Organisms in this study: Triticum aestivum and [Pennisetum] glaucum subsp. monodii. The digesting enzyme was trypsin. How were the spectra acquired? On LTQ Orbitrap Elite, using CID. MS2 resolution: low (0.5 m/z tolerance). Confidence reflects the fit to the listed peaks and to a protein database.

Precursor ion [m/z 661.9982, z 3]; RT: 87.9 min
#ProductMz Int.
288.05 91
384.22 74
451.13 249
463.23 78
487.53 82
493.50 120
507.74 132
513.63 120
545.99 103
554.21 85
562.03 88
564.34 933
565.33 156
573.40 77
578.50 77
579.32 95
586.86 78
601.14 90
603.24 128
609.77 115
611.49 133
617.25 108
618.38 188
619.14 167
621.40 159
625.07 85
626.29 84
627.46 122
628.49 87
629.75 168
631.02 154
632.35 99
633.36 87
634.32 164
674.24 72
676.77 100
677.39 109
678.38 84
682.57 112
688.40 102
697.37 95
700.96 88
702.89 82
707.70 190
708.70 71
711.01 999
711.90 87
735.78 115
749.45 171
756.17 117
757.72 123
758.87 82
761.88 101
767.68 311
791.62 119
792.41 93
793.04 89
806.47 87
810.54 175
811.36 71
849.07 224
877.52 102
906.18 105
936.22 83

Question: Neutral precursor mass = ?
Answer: Taking the proton mass 1.00728 off the m/z and then multiplying by 3 gives 1982.973 Da.

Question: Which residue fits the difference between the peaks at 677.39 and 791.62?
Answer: The gap comes to 114.23. The residue that fits is asparagine (N), residue mass 114.04.

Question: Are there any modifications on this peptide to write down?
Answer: No, none.

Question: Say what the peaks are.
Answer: 564.34 -> y4+, 677.39 -> y5+ +I, 791.62 -> y6+ +N, 618.38 -> y11++, 682.57 -> y12++ +Q, 936.22 -> y17++, 463.23 -> b4+, 621.40 -> b6+ +GT, 749.45 -> b7+ +Q, 806.47 -> b8+ +G, 877.52 -> b9+ +A, 711.01 -> b14++, 767.68 -> b15++ +L, 849.07 -> b16++ +Y, 565.33 -> y4+ iso1

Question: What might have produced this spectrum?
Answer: LSDFGTQGADSNNILYLR 0.99

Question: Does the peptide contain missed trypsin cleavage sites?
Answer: Count: 0.

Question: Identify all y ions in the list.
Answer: y4, y5, y6, y11, y12 and y17.

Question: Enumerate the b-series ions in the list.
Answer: b4, b6, b7, b8, b9, b14, b15 and b16.

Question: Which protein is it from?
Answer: monodehydroascorbate reductase (NADH) (A0A3B6I1X3, Triticum aestivum), residues 130 to 147 (other genes whose proteins hold it: 2).